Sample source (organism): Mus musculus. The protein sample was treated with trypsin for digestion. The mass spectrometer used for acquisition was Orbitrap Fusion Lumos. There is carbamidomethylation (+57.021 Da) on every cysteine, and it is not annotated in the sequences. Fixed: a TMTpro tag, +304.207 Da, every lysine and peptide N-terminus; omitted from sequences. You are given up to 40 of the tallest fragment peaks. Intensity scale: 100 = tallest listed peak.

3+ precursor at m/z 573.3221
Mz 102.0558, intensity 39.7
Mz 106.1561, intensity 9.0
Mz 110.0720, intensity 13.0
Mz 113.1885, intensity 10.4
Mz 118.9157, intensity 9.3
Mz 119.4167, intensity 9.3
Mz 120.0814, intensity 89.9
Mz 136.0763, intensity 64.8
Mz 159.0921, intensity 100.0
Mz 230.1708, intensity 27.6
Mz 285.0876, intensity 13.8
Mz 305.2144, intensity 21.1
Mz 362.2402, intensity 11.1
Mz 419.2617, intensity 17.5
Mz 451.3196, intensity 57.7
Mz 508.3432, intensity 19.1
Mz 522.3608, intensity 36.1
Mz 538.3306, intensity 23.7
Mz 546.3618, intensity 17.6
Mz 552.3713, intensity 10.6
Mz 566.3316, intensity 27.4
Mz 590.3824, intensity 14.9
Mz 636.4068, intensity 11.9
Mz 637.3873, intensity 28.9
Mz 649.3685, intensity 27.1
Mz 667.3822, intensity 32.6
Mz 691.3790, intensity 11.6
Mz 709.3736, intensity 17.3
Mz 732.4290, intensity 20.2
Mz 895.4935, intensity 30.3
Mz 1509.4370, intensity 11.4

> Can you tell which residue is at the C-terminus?
Lysine, symbol K.

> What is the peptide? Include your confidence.
GGFTLDWDAK
P(correct): 99%

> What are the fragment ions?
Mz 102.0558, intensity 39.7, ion ?
Mz 106.1561, intensity 9.0, ion ?
Mz 110.0720, intensity 13.0, ion ?
Mz 113.1885, intensity 10.4, ion ?
Mz 118.9157, intensity 9.3, ion ?
Mz 119.4167, intensity 9.3, ion ?
Mz 120.0814, intensity 89.9, ion imm(F)
Mz 136.0763, intensity 64.8, ion ?
Mz 159.0921, intensity 100.0, ion imm(W)
Mz 230.1708, intensity 27.6, ion ?
Mz 285.0876, intensity 13.8, ion ?
Mz 305.2144, intensity 21.1, ion ?
Mz 362.2402, intensity 11.1, ion b1
Mz 419.2617, intensity 17.5, ion b2
Mz 451.3196, intensity 57.7, ion y1
Mz 508.3432, intensity 19.1, ion ?
Mz 522.3608, intensity 36.1, ion y2
Mz 538.3306, intensity 23.7, ion a3
Mz 546.3618, intensity 17.6, ion ?
Mz 552.3713, intensity 10.6, ion ?
Mz 566.3316, intensity 27.4, ion b3
Mz 590.3824, intensity 14.9, ion ?
Mz 636.4068, intensity 11.9, ion ?
Mz 637.3873, intensity 28.9, ion y3
Mz 649.3685, intensity 27.1, ion b4-H2O
Mz 667.3822, intensity 32.6, ion b4
Mz 691.3790, intensity 11.6, ion ?
Mz 709.3736, intensity 17.3, ion ?
Mz 732.4290, intensity 20.2, ion ?
Mz 895.4935, intensity 30.3, ion b6
Mz 1509.4370, intensity 11.4, ion ?

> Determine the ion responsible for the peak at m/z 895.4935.
m/z 895.4935 corresponds to b6, i.e. the first 6 residues (GGFTLD), charge 1+.

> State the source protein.
FAD-dependent oxidoreductase domain-containing protein 1 (Foxred1, Q3TQB2), residues 24 to 33.

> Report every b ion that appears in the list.
b1, b2, b3, b4 and b6.